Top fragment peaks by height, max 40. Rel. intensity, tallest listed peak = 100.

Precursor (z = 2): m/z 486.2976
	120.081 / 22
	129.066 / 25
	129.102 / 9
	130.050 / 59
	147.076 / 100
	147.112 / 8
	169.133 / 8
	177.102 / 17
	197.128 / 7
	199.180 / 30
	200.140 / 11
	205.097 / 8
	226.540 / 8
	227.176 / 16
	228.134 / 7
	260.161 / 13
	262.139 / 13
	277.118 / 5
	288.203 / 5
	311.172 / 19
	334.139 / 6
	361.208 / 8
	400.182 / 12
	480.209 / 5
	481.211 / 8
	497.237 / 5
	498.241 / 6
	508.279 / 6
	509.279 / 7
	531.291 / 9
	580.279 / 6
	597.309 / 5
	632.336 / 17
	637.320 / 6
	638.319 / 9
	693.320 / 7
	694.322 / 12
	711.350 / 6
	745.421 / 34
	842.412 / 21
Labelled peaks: y2 at 288.203; y5 at 531.291; y6 at 632.336; y7 at 745.421; b2 at 227.176; a2 at 199.180
Rank 1: LILTGGEIR
Est. probability: 0.99
Molecular formula: C43H78N12O13
Calculated mass: 970.5811 Da
Precursor error: -0.5 ppm
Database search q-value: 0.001
Source protein: Cell shape-determining protein MreB (mreB, H9U9P1)
Species: Fervidobacterium pennivorans

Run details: The sample material stems from Fervidobacterium pennivorans DSM 9078. The sample: strain: DSM 9078; genome: CP003260. Enzyme used for proteolysis: trypsin. Instrument for these spectra: Orbitrap Exploris 480.